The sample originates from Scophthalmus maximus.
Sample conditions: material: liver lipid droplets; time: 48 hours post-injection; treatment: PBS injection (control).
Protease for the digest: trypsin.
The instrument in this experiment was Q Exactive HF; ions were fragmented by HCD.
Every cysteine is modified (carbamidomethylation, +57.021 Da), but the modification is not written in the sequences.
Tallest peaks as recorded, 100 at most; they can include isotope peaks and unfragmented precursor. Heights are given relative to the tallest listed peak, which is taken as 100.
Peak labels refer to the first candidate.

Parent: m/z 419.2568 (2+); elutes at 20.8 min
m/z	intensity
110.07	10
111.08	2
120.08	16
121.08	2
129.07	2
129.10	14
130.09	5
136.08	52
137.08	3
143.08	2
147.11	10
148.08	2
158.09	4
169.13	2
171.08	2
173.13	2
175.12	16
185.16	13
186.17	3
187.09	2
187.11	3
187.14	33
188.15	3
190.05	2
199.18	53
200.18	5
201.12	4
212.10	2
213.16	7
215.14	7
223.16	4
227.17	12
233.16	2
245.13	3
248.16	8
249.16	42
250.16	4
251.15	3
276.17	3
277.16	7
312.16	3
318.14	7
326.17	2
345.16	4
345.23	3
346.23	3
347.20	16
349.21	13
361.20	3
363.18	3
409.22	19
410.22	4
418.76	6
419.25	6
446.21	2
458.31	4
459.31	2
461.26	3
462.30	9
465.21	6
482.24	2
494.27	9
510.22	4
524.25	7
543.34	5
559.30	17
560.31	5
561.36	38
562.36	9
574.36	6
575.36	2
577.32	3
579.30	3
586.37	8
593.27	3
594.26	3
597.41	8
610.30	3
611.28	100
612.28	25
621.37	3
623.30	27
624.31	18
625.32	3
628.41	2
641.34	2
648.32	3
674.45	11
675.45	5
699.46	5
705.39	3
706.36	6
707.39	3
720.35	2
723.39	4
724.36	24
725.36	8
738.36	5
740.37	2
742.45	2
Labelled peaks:
y1	147.11
y2	248.16
y3	349.21
y4	462.30
y5	561.36
y6	674.45
b2	277.16
y1-H2O	129.10
y1-NH3	130.09
y5-H2O	543.34
a2	249.16
immonium Y	136.08
immonium Y 13C	137.08
a2 13C	250.16
y5 13C	562.36
y6 13C	675.45
Proposed sequence: YIVLTTK
Match confidence: 0.99
Modifications: none | Formula: C40H68N8O11 | Calculated mass: 836.5008 Da | Precursor error: -2.0 ppm | Bonds covered: 6 of 6 | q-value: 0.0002
Another precursor seems to contribute: LLSDFSR [z=2] - y1 175.12, b2 227.17, y3 409.22, y4 524.25, y5 611.28, y6 724.36